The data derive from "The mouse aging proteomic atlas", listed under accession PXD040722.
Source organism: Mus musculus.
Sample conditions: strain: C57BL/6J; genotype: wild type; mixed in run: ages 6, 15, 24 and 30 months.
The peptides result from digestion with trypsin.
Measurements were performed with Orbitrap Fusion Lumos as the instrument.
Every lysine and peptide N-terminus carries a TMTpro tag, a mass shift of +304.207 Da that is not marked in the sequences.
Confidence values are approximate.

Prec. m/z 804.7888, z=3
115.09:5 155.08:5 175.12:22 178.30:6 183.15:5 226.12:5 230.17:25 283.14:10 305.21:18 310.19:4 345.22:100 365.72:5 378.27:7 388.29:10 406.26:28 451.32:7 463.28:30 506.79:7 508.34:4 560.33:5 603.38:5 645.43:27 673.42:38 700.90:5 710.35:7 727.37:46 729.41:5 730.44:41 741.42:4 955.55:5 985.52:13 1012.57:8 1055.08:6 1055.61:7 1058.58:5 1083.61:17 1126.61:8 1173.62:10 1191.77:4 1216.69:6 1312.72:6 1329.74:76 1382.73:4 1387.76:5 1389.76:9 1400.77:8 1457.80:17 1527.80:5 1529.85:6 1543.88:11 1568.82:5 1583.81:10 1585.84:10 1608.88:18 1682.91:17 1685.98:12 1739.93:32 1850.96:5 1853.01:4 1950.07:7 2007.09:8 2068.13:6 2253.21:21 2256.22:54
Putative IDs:
* TGPIGPQGAP[Oxidation]GKP[Oxidation]GPDGLR [70%]
Observed mass: 2411.345 Da
Fragment assignments:
| m/z | ion |
|---|---|
| 155.08 | internal GP |
| 175.12 | y1 |
| 226.12 | internal PQ |
| 283.14 | internal GPQ |
| 305.21 | intact tag |
| 345.22 | y3 |
| 378.27 | a1 |
| 406.26 | b1 |
| 463.28 | b2 |
| 560.33 | b3 |
| 603.38 | internal P[Oxidation]GK |
| 645.43 | a4 |
| 673.42 | b4 |
| 700.90 | y11++ |
| 710.35 | y7-NH3 |
| 727.37 | y7 |
| 729.41 | y12++ |
| 730.44 | b5 |
| 955.55 | b7 |
| 1012.57 | b8 |
| 1055.61 | a9 |
| 1083.61 | b9 |
| 1216.69 | y9 |
| 1312.72 | y10-NH3 |
| 1329.74 | y10 |
| 1400.77 | y11 |
| 1457.80 | y12 |
| 1682.91 | y14 |
| 1685.98 | b12 |
| 1739.93 | y15 |
| 1853.01 | y16 |
| 1950.07 | y17 |
| 2007.09 | y18 |
| 2068.13 | b16 |